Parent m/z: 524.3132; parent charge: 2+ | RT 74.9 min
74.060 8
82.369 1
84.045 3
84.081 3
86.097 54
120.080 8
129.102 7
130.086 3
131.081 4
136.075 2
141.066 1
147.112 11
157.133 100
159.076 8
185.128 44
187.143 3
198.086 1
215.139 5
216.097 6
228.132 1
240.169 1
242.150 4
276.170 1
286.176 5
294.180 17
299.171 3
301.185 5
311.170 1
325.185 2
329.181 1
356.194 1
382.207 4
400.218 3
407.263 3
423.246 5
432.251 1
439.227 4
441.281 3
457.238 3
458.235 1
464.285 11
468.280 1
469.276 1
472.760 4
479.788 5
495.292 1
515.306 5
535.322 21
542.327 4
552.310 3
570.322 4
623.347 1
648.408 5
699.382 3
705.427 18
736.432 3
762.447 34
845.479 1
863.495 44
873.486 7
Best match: ALTGGIAGLFK
Conf.: very high, 99%
Mods: none
Chemical formula: C49H82N12O13
From protein: Dihydrolipoyl dehydrogenase (A0A7M7G3F1)
Position in protein: 131-141
Species: Nasonia vitripennis
Precursor neutral mass: 1046.612 Da
Stretches of unproven order: A1-L2
Identified fragments: 147.112 y1 | 294.180 y2 | 407.263 y3 | 464.285 y4 | 535.322 y5 | 648.408 y6 | 705.427 y7 | 762.447 y8 | 863.495 y9 | 432.251 y9^2+ | 185.128 b2 | 286.176 b3 | 400.218 b5 | 129.102 y1-18 | 130.086 y1-17 | 276.170 y2-18 | 845.479 y9-18 | 423.246 y9-18^2+ | 479.788 y10-18^2+ | 325.185 b4-18 | 382.207 b5-18 | 495.292 b6-18 | 623.347 b8-18 | 736.432 b9-18 | 157.133 a2 | 515.306 p-18^2+ | 131.081 int(TG-28) | 141.066 int(TG-18) | 159.076 int(TG) | 187.143 int(LT-28) | 198.086 int(TGG-18) | 215.139 int(LT) | 216.097 int(TGG) | 228.132 int(GGI) | 242.150 int(GIA) | 299.171 int(GGIA) | 329.181 int(LTGG) | 74.060 T immonium | 84.081 K-17 immonium | 86.097 L/I immonium | 120.080 F immonium

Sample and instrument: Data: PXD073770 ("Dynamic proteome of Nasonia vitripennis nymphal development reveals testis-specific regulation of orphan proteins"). The origin of the sample is Nasonia vitripennis. Protease: trypsin. Acquisition was done on Q Exactive HF.